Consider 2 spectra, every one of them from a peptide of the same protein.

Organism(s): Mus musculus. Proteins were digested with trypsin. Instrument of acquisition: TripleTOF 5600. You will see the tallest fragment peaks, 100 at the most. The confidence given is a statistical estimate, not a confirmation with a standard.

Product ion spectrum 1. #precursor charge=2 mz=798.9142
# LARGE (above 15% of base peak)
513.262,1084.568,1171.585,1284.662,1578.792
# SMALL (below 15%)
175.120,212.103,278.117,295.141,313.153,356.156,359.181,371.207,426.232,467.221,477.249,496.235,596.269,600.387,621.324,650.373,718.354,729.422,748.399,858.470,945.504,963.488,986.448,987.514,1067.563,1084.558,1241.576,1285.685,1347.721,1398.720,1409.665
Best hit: TPNLSPEEEQLALR (99%)
Fragment ions:
ion	m/z
y1	175.12
internal-PN	212.10
b3-H2O	295.14
b3	313.15
b4	426.23
b5-NH3	496.24
b5	513.26
y5	600.39
y6	729.42
y13++	748.40
y7	858.47
y8	987.51
y9	1084.57
y10	1171.59
y11	1284.66
y12	1398.72

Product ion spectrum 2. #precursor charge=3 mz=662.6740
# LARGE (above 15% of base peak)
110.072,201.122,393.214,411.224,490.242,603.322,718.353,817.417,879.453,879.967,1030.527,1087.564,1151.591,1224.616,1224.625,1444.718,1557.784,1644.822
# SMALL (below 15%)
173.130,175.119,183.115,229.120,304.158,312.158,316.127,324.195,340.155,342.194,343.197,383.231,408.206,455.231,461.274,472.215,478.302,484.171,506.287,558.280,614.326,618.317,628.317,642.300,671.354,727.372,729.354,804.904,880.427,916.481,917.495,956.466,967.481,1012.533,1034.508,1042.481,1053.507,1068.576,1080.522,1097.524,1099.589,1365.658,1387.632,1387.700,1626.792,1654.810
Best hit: EVLSLGYHGNVVDLWER (99%)
Fragment ions:
ion	m/z
Imm-H	110.07
y1	175.12
a2	201.12
b2	229.12
y2	304.16
internal-WE	316.13
b3-H2O	324.20
b4-H2O	411.22
y3	490.24
y4	603.32
y5	718.35
y6	817.42
y15++	879.45
y7	916.48
b9	956.47
y8-H2O	1012.53
y8	1030.53
b10-NH3	1053.51
y9	1087.56
b11-H2O	1151.59
y10	1224.62
b13-H2O	1365.66
y11	1387.70
y12	1444.72
y13	1557.78
y14-H2O	1626.79
y14	1644.82

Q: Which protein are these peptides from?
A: Urocanate hydratase (Uroc1, Q8VC12).

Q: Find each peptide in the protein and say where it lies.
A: TPNLSPEEEQLALR (33-46), EVLSLGYHGNVVDLWER (308-324).

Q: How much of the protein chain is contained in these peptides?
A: Sequence coverage is 5% (31 of 676 residues).